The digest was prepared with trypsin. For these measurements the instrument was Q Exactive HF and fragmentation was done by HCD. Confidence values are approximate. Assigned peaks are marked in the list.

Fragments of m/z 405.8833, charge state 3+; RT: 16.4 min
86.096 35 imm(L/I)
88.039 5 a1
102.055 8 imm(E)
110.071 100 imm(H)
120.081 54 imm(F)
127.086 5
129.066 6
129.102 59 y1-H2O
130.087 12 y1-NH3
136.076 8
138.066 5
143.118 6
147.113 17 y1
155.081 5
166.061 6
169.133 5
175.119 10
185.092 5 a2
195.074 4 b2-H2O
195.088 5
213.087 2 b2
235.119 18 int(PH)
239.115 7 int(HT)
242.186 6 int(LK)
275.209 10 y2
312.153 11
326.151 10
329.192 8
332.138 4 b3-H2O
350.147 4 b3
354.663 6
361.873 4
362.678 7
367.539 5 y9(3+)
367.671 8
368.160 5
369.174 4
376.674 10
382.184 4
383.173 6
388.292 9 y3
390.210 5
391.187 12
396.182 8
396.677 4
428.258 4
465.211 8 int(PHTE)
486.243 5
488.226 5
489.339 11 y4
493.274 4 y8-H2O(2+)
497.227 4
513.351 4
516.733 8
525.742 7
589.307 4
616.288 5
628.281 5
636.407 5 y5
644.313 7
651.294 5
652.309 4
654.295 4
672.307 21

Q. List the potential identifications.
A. DPHTEFTLKK
Chance of being right: 0.99